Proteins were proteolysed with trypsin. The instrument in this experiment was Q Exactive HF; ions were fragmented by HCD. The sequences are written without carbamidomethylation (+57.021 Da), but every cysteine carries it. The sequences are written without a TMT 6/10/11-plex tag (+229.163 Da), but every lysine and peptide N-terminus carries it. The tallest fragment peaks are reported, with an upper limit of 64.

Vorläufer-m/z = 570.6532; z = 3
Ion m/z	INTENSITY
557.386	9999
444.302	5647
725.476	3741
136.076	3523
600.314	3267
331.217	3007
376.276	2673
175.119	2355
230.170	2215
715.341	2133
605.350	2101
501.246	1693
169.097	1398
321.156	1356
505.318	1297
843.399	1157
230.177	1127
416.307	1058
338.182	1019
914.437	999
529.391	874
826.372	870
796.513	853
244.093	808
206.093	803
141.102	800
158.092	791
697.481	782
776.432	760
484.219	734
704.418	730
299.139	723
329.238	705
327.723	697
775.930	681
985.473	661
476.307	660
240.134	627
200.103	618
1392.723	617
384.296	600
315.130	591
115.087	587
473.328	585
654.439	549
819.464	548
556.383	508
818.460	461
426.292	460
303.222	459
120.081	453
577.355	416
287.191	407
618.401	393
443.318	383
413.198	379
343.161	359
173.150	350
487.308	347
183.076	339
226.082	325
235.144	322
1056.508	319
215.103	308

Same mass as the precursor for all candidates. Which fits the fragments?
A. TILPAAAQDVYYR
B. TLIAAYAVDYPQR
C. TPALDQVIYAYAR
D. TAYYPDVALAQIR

Answer: A
Matched b and y ions: 15 for A, 4 for B, 2 for C and 3 for D.

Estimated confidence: 99%
Labelled peaks: 136.076: Imm-Y, 141.102: int(PA-CO), 158.092: y_1-NH3+, 169.097: int(PA), 175.119: y_1+, 200.103: int(AQ), 215.103: int(DV), 230.170: intact tag, 240.134: int(PAA), 244.093: int(QD), 303.222: a_1+, 315.130: int(AQD), 321.156: y_2-NH3+, 331.217: b_1+, 338.182: y_2+, 343.161: int(QDV), 413.198: y_6-H2O++, 416.307: a_2+, 426.292: b_2-H2O+, 444.302: b_2+, 484.219: y_3-NH3+, 501.246: y_3+, 529.391: a_3+, 557.386: b_3+, 600.314: y_4+, 654.439: b_4+, 697.481: a_5+, 715.341: y_5+, 725.476: b_5+, 796.513: b_6+, 826.372: y_6-NH3+, 843.399: y_6+, 914.437: y_7+, 985.473: y_8+, 1056.508: y_9+